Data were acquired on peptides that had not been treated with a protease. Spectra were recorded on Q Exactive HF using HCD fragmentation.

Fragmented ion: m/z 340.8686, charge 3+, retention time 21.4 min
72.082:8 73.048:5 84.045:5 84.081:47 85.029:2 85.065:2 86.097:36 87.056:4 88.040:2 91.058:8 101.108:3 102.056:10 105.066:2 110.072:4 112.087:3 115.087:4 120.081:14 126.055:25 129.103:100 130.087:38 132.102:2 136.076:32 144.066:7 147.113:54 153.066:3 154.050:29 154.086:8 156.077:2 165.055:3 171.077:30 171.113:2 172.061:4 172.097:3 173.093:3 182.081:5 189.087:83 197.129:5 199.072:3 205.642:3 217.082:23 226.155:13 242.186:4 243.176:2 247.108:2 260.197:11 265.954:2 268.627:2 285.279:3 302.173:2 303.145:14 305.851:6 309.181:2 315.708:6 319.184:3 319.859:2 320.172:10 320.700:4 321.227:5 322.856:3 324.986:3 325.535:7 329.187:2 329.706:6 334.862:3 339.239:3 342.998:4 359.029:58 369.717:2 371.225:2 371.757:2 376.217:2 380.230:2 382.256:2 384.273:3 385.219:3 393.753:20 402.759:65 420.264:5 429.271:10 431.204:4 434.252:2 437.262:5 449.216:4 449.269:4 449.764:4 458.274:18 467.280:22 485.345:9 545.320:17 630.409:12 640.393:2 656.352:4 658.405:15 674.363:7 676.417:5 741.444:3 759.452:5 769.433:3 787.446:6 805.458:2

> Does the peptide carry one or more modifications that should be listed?
Modifications to report: none.

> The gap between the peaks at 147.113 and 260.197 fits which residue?
That is a gap of 113.084, so it matches leucine or isoleucine (L/I) (residue mass 113.084).

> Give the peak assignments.
| m/z | ion |
|---|---|
| 147.113 | y1 |
| 260.197 | y2 |
| 485.345 | y4 |
| 243.176 | y4^2+ |
| 321.227 | y5^2+ |
| 402.759 | y6^2+ |
| 467.280 | y7^2+ |
| 217.082 | b2 |
| 268.627 | b4^2+ |
| 129.103 | y1-H2O |
| 130.087 | y1-NH3 |
| 242.186 | y2-H2O |
| 458.274 | y7-H2O^2+ |
| 199.072 | b2-H2O |
| 189.087 | a2 |
| 334.862 | precursor-H2O^3+ |
| 339.239 | int(PKI) |
| 382.256 | int(RPK) |
| 431.204 | int(EYR-H2O) |
| 449.216 | int(EYR) |
| 545.320 | int(YRPK) |
| 84.045 | immonium E-H2O |
| 84.081 | immonium K-NH3 |
| 86.097 | immonium L/I |
| 101.108 | immonium K |
| 102.056 | immonium E |
| 112.087 | immonium R-NH3 |
| 136.076 | immonium Y |

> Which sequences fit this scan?
1. SEYRPKIK | 99%

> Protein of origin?
High mobility group protein B1 (HMGB1, P09429), residues 107 to 114; it is shared, with other genes numbering 1.